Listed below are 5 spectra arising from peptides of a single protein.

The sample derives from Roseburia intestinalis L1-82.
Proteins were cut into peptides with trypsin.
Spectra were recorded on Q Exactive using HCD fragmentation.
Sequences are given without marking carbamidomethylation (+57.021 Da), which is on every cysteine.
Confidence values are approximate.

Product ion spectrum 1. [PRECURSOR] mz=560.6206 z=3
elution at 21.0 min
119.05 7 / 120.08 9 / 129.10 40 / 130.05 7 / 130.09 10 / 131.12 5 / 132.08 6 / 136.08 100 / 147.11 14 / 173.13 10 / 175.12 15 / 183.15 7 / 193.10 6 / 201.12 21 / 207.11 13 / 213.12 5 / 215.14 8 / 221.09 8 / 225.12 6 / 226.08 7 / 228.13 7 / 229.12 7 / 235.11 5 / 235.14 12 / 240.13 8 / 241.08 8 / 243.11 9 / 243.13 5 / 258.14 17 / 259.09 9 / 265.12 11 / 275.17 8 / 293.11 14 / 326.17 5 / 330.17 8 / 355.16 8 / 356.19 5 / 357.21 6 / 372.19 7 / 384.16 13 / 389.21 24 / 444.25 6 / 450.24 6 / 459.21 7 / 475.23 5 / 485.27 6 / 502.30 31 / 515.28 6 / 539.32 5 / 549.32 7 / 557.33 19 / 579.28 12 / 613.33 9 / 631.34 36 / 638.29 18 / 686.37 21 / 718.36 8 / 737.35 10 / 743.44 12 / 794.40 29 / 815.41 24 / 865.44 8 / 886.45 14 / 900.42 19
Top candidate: KVESLEEAYELNQK (prob. 99%)
Annotated peaks:
136.08 immonium Y
129.10 y1-18
631.34 y5
502.30 y4
794.40 y6
815.41 b7
389.21 y3
201.12 internal SL
686.37 b6
557.33 b5
258.14 y2-17
293.11 internal YE
886.45 b8
147.11 y1
207.11 internal AY-28
265.12 internal YE-28
173.13 internal SL-28
130.09 y1-17
613.33 y5-18
259.09 internal EE
243.11 internal NQ
275.17 y2
215.14 internal LE-28
865.44 y7
241.08 internal EE-18
330.17 internal ESL
372.19 y3-17
229.12 internal VE
459.21 internal ESLE
228.13 internal LN
357.21 b3
485.27 y4-17
444.25 b4
225.12 internal LE-18
243.13 internal LE
356.19 internal LNQ
235.11 internal AY
539.32 b5-18

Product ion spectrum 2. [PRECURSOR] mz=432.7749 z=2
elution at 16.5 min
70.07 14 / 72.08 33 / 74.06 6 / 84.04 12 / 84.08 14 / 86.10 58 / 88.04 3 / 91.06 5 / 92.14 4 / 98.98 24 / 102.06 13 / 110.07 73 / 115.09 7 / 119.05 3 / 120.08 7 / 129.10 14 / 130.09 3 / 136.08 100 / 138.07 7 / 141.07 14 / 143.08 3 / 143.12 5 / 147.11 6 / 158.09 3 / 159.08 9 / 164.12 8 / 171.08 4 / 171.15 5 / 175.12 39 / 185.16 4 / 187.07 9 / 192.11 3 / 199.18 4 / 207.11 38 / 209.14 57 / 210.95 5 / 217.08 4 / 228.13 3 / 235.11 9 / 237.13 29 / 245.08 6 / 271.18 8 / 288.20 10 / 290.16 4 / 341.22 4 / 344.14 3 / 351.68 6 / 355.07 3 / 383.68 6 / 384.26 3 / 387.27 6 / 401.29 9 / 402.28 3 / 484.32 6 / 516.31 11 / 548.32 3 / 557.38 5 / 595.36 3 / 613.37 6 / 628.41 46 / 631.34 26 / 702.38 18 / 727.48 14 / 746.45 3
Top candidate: HVAGVLIR (prob. 99%)
Annotated peaks:
110.07 immonium H
86.10 immonium L/I
209.14 a2
628.41 y6
175.12 y1
72.08 immonium V
237.13 b2
727.48 y7
288.20 y2
401.29 y3
271.18 y2-17
557.38 y5
290.16 b3-18
341.22 internal AGVL
384.26 y3-17
228.13 internal VAG
158.09 y1-17

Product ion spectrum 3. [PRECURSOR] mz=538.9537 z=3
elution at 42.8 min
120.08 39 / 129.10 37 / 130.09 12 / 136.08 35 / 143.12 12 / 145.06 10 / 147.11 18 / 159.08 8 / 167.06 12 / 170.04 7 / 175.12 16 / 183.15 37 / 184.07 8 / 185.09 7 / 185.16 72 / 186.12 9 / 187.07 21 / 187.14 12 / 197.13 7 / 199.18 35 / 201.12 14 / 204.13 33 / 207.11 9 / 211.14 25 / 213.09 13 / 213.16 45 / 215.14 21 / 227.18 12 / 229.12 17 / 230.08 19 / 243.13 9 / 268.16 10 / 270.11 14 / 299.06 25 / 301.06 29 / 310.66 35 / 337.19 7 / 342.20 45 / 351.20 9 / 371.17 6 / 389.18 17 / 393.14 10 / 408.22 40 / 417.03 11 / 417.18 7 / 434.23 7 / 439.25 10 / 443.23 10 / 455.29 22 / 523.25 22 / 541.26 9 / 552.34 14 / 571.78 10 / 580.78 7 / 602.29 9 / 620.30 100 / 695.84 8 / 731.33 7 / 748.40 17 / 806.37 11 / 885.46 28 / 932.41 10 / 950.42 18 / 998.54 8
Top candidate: LVELPLGSGEPDGFGK (prob. 99%)
Annotated peaks:
620.30 y6
185.16 a2
342.20 b3
213.16 b2
408.22 y4
120.08 immonium F
129.10 y1-18
183.15 internal LP-28
310.66 y6^2
204.13 y2
211.14 internal LP
523.25 y5
455.29 b4
215.14 internal EL-28
187.07 internal GE
950.42 y10
147.11 y1
229.12 internal VE
201.12 internal VE-28
270.11 internal PDG
552.34 b5
213.09 internal PD
130.09 y1-17
806.37 y8
439.25 internal VELP
268.16 internal PLG
145.06 internal GS
571.78 y12-18^2
932.41 y10-18
351.20 y3
186.12 y2-18
602.29 y6-18
243.13 internal EL
541.26 internal PLGSGE
159.08 internal GE-28
731.33 y7-18
417.18 internal PDGF
580.78 y12^2
185.09 internal PD-28

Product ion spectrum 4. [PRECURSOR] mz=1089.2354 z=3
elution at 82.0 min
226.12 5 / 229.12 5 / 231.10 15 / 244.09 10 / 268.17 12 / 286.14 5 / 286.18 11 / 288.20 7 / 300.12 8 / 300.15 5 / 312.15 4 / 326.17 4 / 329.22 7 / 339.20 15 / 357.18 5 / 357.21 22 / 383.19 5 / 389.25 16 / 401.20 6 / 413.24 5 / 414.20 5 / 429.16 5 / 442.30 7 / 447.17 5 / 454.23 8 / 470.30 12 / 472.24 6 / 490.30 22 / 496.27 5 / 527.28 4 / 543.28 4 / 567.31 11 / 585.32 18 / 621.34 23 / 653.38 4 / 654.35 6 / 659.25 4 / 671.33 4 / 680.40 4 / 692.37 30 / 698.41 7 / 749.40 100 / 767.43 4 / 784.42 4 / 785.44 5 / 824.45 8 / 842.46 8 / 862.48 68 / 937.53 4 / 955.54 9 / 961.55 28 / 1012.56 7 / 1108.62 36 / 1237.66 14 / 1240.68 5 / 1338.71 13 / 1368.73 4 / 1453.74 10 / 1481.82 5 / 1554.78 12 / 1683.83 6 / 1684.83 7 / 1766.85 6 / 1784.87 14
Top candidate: IATAIDLSGLGLDQITETDTEFVIGAMTTLR (prob. 99%)
Annotated peaks:
749.40 y7
862.48 y8
1108.62 y10
692.37 y6
961.55 y9
621.34 y5
357.21 b4
490.30 y4
585.32 b6
389.25 y3
231.10 internal TE
339.20 b4-18
1237.66 y11
1784.87 y16
1338.71 y12
470.30 b5
1554.78 y14
268.17 b3-18
567.31 b6-18
286.18 b3
1453.74 y13
244.09 internal DQ
955.54 b10
842.46 b9
824.45 b9-18
329.22 a4
698.41 b7
288.20 y2
1012.56 b11
1684.83 y15+i
442.30 a5
401.20 internal TAID
1683.83 y15
472.24 internal QITE
1766.85 y16-18
300.15 internal AID
357.18 internal LDQ
229.12 internal ID
447.17 internal TETD
286.14 internal GLD
1240.68 b13
413.24 internal AIDL
1481.82 b15
785.44 b8
414.20 internal GLDQ
1368.73 b14
680.40 b7-18
767.43 b8-18
937.53 b10-18

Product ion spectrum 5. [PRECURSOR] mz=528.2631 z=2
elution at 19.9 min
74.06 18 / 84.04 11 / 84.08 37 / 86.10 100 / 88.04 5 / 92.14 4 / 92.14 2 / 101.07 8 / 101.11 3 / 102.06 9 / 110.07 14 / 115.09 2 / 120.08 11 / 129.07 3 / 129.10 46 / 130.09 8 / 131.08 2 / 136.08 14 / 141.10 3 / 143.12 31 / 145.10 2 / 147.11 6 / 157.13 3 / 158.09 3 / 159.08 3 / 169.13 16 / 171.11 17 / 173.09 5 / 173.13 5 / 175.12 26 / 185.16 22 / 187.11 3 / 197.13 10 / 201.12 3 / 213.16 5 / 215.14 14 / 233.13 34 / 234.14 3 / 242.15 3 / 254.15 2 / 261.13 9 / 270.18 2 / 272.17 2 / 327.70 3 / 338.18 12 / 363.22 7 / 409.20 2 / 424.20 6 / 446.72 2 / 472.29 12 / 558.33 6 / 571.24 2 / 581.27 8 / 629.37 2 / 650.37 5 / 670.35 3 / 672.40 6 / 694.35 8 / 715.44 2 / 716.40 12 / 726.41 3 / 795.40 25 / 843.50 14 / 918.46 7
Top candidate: M[Oxidation]LTINEYR (prob. 99%)
Annotated peaks:
86.10 immonium L/I
233.13 a2
175.12 y1
795.40 y6
74.06 immonium T
136.08 immonium Y
338.18 y2
84.04 immonium E-18
197.13 b2-64
261.13 b2
102.06 immonium E
694.35 y5
581.27 y4
158.09 y1-17

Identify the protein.
FAD binding domain in molybdopterin dehydrogenase (RIL182_01963, C7GE76).

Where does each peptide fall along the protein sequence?
MLTINEYR (1-8), KVESLEEAYELNQK (9-22), IATAIDLSGLGLDQITETDTEFVIGAMTTLR (41-71), LVELPLGSGEPDGFGK (203-218), HVAGVLIR (257-264).

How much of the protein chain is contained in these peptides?
covered=77; length=272 residues; coverage=28%